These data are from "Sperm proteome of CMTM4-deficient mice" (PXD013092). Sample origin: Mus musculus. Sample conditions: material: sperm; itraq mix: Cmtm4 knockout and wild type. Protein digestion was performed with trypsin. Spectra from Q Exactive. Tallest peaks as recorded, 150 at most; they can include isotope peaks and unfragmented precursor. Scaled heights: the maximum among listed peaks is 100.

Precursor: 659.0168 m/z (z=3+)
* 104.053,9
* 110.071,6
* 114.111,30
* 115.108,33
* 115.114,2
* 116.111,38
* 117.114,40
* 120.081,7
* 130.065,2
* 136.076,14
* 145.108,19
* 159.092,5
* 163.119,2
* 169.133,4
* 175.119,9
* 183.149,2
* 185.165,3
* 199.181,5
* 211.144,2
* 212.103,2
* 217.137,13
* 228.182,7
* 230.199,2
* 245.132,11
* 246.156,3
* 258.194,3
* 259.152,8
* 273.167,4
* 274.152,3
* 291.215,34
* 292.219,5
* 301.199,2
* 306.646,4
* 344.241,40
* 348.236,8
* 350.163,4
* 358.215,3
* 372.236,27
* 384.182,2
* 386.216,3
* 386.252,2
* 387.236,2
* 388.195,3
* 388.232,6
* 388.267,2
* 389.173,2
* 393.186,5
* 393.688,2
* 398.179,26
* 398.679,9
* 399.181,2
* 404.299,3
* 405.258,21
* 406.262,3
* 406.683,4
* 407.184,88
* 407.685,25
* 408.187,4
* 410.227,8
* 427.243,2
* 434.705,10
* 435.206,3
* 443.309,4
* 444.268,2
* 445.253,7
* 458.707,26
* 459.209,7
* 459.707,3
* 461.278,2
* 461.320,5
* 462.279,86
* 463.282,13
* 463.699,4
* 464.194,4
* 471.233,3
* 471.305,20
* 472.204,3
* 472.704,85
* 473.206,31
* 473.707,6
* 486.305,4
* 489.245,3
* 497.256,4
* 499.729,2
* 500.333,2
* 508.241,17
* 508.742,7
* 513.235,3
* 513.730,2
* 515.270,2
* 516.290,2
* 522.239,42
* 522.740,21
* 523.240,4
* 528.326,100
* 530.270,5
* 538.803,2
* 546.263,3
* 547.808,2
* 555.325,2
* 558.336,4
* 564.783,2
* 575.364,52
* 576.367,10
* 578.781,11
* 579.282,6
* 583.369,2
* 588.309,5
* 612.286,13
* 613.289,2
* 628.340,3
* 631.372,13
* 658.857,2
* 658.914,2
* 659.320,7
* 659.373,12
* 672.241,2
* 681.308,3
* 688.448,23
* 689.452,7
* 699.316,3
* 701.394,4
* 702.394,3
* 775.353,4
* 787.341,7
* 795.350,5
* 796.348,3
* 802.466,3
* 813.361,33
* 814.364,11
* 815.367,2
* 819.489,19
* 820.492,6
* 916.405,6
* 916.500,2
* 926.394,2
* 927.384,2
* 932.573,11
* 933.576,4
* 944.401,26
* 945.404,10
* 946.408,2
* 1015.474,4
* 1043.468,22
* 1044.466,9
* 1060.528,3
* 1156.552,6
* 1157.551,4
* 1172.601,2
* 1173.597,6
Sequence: [+144.1021]-QHSS[+27.9949]SNMVIMLIGNK[+144.1021] (85%) or none of these (15%)
Mods: an iTRAQ 4-plex tag on the N-terminus, formylation on S4 and an iTRAQ 4-plex tag on K15
Chemical formula: C78[13C]6H143N23[15N]2O25S2
Monoisotopic mass: 1974.0270 Da
Mass error: +0.8 ppm
Intensity explained: 68%
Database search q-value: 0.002
Taxon: Mus musculus
Neutral mass: 1974.029 Da
Peaks accounted for:
- 104.053: M immonium
- 110.071: H immonium
- 114.111: tag reporter
- 115.108: tag reporter
- 115.114: tag reporter
- 116.111: tag reporter
- 117.114: tag reporter
- 145.108: tag ion
- 217.137: internal IM-CO
- 245.132: internal IM
- 273.167: b1+
- 291.215: y1+
- 292.219: y1+ 13C
- 306.646: b4++
- 350.163: b5++
- 358.215: internal IML
- 388.232: y2-NH3+
- 398.179: b6-H2O++
- 398.679: b6-H2O++ 13C
- 399.181: b6-H2O++ 13C2
- 405.258: y2+
- 406.262: y2+ 13C
- 407.184: b6++
- 407.685: b6++ 13C
- 408.187: b6++ 13C2
- 410.227: b2+
- 444.268: y3-H2O+
- 445.253: y3-NH3+
- 462.279: y3+
- 463.282: y3+ 13C
- 463.699: b7-H2O++
- 464.194: b7-NH3++
- 472.704: b7++
- 473.206: b7++ 13C
- 473.707: b7++ 13C2
- 497.256: b3+
- 513.235: b8-H2O++
- 513.730: b8-NH3++
- 522.239: b8++
- 522.740: b8++ 13C
- 523.240: b8++ 13C2
- 558.336: y4-NH3+
- 575.364: y4+
- 576.367: y4+ 13C
- 578.781: b9++
- 579.282: b9++ 13C
- 612.286: b4+
- 613.289: b4+ 13C
- 681.308: b5-H2O+
- 688.448: y5+
- 689.452: y5+ 13C
- 699.316: b5+
- 795.350: b6-H2O+
- 796.348: b6-H2O+ 13C
- 802.466: y6-NH3+
- 813.361: b6+
- 814.364: b6+ 13C
- 815.367: b6+ 13C2
- 819.489: y6+
- 820.492: y6+ 13C
- 916.405: a7+
- 926.394: b7-H2O+
- 932.573: y7+
- 933.576: y7+ 13C
- 944.401: b7+
- 945.404: b7+ 13C
- 946.408: b7+ 13C2
- 1015.474: a8+
- 1043.468: b8+
- 1044.466: b8+ 13C
- 1156.552: b9+
- 1157.551: b9+ 13C